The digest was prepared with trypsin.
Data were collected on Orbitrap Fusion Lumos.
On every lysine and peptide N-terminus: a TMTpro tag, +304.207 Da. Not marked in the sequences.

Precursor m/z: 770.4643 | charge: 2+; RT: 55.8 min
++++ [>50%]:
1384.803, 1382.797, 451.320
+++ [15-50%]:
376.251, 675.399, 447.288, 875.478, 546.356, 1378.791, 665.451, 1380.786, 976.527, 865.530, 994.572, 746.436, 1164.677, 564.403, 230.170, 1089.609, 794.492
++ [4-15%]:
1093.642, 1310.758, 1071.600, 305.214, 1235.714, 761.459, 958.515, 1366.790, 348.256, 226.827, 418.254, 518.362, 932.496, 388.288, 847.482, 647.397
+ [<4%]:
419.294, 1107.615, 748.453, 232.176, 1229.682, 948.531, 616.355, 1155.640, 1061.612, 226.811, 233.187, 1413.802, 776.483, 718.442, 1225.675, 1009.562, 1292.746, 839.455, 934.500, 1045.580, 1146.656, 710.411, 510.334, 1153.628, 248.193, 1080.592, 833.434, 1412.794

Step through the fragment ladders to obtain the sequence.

Precursor: m/z 770.4643; charge: 2+; neutral mass: 1538.914 Da.

Reading the y ions from the C-terminus, with water plus a proton (19.018) as the start:
y1 451.320: +432.302 = K(+304.21)
y2 564.403: +113.083 = L/I
y3 665.451: +101.048 = T
y4 794.492: +129.041 = E
y5 865.530: +71.038 = A
y6 994.572: +129.042 = E
y7 1093.642: +99.070 = V
y8 1164.677: +71.035 = A
How far from the last y ion to MH+? 375.24 = A with the terminal +304.21

Series: b; read from: N-terminus; start: a proton (1.007):
b1 376.251: +375.244 = A with the terminal +304.21
b2 447.288: +71.037 = A
b3 546.356: +99.068 = V
b4 675.399: +129.043 = E
b5 746.436: +71.037 = A
b6 875.478: +129.042 = E
b7 976.527: +101.049 = T
b8 1089.609: +113.082 = L/I
Last b ion to MH+ minus water: 432.30 = K(+304.21)

The matching sequence is AAVEAETLK, which has a calculated mass of 1538.917 Da. Note that the steps do not separate L from I.

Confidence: firm
Assignments: 305.21 = intact tag; 348.26 = a1; 376.25 = b1; 419.29 = a2; 447.29 = b2; 451.32 = y1; 518.36 = a3; 546.36 = b3; 564.40 = y2; 665.45 = y3; 675.40 = b4; 718.44 = a5; 746.44 = b5; 761.46 = parent-H2O^2+; 776.48 = y4-H2O; 794.49 = y4; 847.48 = a6; 865.53 = y5; 875.48 = b6; 948.53 = a7; 958.52 = b7-H2O; 976.53 = b7; 994.57 = y6; 1061.61 = a8; 1071.60 = b8-H2O; 1089.61 = b8; 1093.64 = y7; 1164.68 = y8